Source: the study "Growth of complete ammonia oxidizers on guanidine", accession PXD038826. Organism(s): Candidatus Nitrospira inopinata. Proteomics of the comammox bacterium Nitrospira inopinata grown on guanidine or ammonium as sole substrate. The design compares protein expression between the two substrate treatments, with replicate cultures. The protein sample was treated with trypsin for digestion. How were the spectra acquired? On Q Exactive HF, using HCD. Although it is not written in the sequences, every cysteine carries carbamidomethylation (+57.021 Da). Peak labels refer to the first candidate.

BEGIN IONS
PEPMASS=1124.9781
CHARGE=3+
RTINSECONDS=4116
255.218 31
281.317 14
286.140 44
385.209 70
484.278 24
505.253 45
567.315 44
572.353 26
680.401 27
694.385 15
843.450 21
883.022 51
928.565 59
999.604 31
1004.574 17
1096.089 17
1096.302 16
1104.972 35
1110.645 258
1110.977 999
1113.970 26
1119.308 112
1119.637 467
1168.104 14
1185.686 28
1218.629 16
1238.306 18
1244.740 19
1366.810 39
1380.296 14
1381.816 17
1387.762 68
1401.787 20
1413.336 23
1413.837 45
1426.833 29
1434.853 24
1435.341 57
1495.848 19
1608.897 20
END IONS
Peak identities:
mz,ion
572.353,y5+
1366.810,y12+
1495.848,y13+ +E
883.022,y15++ +LR
1434.853,y26++
505.253,b4+
843.450,b8+
1608.897,b15+
1119.308,precursor-NH3+++
Sequences that fit:
  NSFRPAAVPLAK(carb)LAELREPTLQLIEQVGLR: doubtful, 30%